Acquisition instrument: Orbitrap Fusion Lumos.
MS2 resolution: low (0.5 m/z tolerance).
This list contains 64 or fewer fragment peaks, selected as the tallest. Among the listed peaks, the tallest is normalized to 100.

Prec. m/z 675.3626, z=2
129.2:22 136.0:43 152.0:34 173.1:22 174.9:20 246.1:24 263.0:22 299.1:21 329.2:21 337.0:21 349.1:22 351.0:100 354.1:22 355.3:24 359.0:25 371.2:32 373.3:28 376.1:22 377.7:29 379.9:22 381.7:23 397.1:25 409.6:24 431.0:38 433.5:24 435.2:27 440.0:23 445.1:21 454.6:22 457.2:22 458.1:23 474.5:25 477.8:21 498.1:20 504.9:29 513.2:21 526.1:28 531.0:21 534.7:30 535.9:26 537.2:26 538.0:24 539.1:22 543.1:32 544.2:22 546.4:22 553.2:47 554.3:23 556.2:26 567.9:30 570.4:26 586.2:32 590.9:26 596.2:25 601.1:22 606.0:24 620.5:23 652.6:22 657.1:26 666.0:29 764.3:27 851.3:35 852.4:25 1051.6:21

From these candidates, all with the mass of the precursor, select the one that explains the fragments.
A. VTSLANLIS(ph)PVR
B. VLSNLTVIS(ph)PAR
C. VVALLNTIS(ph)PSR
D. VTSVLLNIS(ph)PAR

Answer: A
The number of matched b and y ions is 6 for A, 3 for B, 3 for C and 2 for D.

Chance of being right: 85%
Annotated peaks:
ion	m/z
a2	173.1
y1	174.9
y3-NH3	354.1
y3	371.2
a4	373.3
y5-H3PO4	553.2
y5-H3PO4 M+1	554.3
b6	586.2
y6	764.3
y8-H3PO4	851.3
y10-H3PO4	1051.6